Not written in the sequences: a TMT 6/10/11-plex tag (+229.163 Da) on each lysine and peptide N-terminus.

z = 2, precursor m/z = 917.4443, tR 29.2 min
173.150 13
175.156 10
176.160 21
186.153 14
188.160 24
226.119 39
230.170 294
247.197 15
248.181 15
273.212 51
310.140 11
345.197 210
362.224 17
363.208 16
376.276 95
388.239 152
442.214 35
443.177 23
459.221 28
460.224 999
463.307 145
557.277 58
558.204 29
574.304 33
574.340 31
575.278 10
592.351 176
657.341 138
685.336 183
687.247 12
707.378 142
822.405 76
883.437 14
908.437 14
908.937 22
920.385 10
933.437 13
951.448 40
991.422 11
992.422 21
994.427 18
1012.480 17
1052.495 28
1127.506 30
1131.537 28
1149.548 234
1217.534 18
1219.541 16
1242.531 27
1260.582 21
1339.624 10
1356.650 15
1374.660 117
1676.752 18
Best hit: DDPQPTEDDESK
ID confidence: almost certain, 99%
PTMs: only the fixed ones; Molecular formula: C70[13C]8H122N16[15N]2O32; Matched intensity: 86%; Cleavages seen: 11 of 11; Protein match: GEO01111p1 (SkpA, O77430); Observed mass: 1832.874 Da
Annotation: internal PQ at 226.119, intact tag at 230.170, b1 at 345.197, y1 at 376.276, b2-H2O at 442.214, internal PTED at 443.177, b2 at 460.224, y2 at 463.307, b3 at 557.277, internal PTEDD at 558.204, y3-H2O at 574.340, y8²⁺ at 575.278, y3 at 592.351, a4 at 657.341, b4 at 685.336, internal PTEDDE at 687.247, y4 at 707.378, y5 at 822.405, b6 at 883.437, precursor-H2O²⁺ at 908.437, precursor-NH3²⁺ at 908.937, y6-H2O at 933.437, y6 at 951.448, b7 at 1012.480, y7 at 1052.495, b8 at 1127.506, y8-H2O at 1131.537, y8 at 1149.548, b9 at 1242.531, y9-NH3 at 1260.582, y10-H2O at 1356.650, y10 at 1374.660

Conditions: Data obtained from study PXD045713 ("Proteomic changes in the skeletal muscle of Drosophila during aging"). Source organism: Drosophila melanogaster. Conditions of this sample: run type: fraction series; strain: w1118; material: thorax (skeletal muscle), male; mixed conditions: age 1 week and 8 weeks; fraction: 8. The sample was digested using trypsin. Mass spectrometer Orbitrap Fusion, fragmentation HCD.